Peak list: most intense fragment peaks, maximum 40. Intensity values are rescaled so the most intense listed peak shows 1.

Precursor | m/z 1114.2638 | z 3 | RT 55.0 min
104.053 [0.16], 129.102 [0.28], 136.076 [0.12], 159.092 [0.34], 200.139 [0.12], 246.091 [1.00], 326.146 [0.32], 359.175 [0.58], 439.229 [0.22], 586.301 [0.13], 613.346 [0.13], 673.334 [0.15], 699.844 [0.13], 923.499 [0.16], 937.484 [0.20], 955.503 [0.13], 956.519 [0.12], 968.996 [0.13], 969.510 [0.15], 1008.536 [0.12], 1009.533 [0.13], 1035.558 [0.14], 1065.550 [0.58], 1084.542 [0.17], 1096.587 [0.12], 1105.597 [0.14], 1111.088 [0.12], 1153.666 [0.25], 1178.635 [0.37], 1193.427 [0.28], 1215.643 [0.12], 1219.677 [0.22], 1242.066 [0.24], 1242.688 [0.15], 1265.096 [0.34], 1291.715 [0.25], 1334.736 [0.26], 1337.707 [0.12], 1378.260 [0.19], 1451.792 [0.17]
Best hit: PNNIFSPASGKPIATPTQDIILGAYFLTHTR
Match probability: 90%
Also possible: none found
Modified residues: none
Chemical formula: C153H238N40O44
Monoisotopic mass: 3339.7616 Da
Precursor mass error: +2.4 ppm
Intensity explained: 40%
Measured neutral mass: 3339.770 Da
Termini: one end was not made by the enzyme
Peak annotations: 937.484 y7 | 1008.536 y8 | 1065.550 y9 | 1178.635 y10 | 1291.715 y11 | 923.499 y16(2+) | 1009.533 y18(2+) | 1334.736 y25(2+) | 1378.260 y26(2+) | 1451.792 y27(2+) | 326.146 b3 | 439.229 b4 | 586.301 b5 | 673.334 b6 | 968.996 b19(2+) | 1105.597 y20-H2O(2+) | 136.076 Imm-Y

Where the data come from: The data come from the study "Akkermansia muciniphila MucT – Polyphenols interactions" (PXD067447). The analysed material came from Akkermansia muciniphila ATCC BAA-835. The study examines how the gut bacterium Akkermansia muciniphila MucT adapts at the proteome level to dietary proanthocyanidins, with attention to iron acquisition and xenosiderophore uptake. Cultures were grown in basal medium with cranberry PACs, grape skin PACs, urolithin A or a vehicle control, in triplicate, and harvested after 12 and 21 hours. Conditions of this sample: strain: MucT (ATCC BAA-835); material: cells; medium: basal medium; treatment: vehicle control; time: 12 h. Peptides were produced with trypsin as the protease. Recorded with HCD fragmentation (instrument: Orbitrap Exploris 480).